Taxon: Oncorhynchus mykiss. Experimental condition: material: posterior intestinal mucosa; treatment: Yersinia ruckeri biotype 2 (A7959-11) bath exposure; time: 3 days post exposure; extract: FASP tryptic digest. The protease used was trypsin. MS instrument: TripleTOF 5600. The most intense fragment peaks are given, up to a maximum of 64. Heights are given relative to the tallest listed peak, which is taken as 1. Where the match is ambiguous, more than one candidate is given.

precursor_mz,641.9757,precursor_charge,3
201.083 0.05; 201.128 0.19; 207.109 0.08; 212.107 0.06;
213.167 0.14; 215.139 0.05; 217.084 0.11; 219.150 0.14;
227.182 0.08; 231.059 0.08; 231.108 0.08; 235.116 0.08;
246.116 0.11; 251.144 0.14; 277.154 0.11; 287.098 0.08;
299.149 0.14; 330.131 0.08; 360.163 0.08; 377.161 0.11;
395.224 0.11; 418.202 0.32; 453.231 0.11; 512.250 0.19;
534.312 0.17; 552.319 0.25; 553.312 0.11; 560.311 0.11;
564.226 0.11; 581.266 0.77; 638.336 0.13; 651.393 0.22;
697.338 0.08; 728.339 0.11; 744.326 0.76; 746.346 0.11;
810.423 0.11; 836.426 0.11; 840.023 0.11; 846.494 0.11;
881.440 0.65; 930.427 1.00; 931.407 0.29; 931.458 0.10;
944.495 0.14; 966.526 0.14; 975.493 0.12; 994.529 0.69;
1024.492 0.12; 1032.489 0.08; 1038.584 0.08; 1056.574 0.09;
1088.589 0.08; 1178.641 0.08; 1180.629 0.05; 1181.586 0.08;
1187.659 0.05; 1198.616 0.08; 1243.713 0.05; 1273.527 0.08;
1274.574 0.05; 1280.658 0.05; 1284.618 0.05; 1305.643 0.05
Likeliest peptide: HLSTLVDDIWYYAGDR
Chance of being right: 0.90
Also possible: none close
Mods: none | Molecular formula: C88H126N22O27 | Monoisotopic mass: 1922.9163 Da | Precursor error: -5.7 ppm | Intensity explained: 50% | Order taken from the database: H1-L5, A13-R16
Peak labels:
| m/z | ion |
|---|---|
| 418.202 | y4 |
| 581.266 | y5 |
| 744.326 | y6 |
| 930.427 | y7 |
| 1273.527 | y10 |
| 552.319 | b5 |
| 651.393 | b6 |
| 881.440 | b8 |
| 994.529 | b9 |
| 534.312 | b5-H2O |
| 966.526 | a9 |
| 215.139 | internal-TL |
| 330.131 | internal-VDD |